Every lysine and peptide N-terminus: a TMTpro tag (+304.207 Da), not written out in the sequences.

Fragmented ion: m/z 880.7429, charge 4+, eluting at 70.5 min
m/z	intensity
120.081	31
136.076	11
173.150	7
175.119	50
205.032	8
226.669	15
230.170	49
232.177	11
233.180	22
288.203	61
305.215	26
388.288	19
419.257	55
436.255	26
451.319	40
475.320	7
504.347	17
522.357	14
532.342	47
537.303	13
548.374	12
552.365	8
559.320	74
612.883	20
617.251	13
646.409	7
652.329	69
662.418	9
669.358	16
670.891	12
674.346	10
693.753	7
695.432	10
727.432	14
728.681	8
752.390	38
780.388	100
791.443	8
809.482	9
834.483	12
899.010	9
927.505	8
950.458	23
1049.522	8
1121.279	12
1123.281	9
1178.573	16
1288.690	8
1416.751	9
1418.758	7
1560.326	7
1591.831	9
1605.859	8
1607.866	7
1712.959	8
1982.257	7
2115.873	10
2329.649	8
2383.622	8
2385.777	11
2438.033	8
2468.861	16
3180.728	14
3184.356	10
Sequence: NLPYKVTQDELKEVFEDAAEIR
Match confidence: 0.99
Runners-up: nothing close
Formula: C140[13C]21H258N32[15N]6O48; Theoretical neutral mass: 3518.9442 Da; Bonds covered: 13 of 21; Protein match: Nucleolin (NCL, P19338); Protein's organism: Homo sapiens; Stretches of unproven order: P3-K5, T7-D9, L11-K12, F15-E16, A18-E20
Ion assignments:
y_1	175.119
y_2	288.203
y_5	559.320
y_6	674.346
y_8	950.458
y_9	1049.522
y_10	1178.573
b_1	419.257
b_2	532.342
b_5²⁺	612.883
b_6²⁺	662.418
b_9²⁺	834.483
b_10²⁺	899.010
b_20-H2O²⁺	1607.866
a_2	504.347
imm(F)	120.081
imm(Y)	136.076
intact tag	305.215

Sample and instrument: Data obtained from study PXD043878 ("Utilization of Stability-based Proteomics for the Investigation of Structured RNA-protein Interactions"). Organism of origin: Homo sapiens. Recorded for this sample: strain: LNCaP; material: nuclear lysate. Digest: trypsin. Tandem mass spectra were obtained on Orbitrap Exploris 480 by means of HCD fragmentation.